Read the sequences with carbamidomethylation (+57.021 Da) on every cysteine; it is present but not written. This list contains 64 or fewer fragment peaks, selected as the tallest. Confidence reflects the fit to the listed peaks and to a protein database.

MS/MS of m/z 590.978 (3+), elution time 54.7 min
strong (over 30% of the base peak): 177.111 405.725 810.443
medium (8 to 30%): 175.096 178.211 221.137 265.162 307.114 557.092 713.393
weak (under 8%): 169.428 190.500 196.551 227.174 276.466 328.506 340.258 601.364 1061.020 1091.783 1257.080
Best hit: LLIFGGEACPPELAQR - 90%
Matched intensity: 34%
Backbone bonds with an ion: 5 of 15
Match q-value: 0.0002
Protein: Non-ribosomal peptide synthase (MSMEI_5978, I7GFG5)
Residues: 272-287
Measured neutral mass: 1769.912 Da
Annotation:
ion	m/z
b2	227.174
b3	340.258
y7 2+	405.725
b6	601.364
y6	713.393
y7	810.443

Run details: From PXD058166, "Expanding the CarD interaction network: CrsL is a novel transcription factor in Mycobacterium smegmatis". Organism of origin: Mycolicibacterium smegmatis. Sample details: material: cells; genotype: wild type (untagged); time: stationary phase (24 h); medium: Middlebrook 7H9 with 0.2% glycerol and 0.05% Tween 80; extract: anti-FLAG immunoprecipitation eluate. The protease here was trypsin. Spectra were recorded on Orbitrap Fusion Lumos using HCD fragmentation.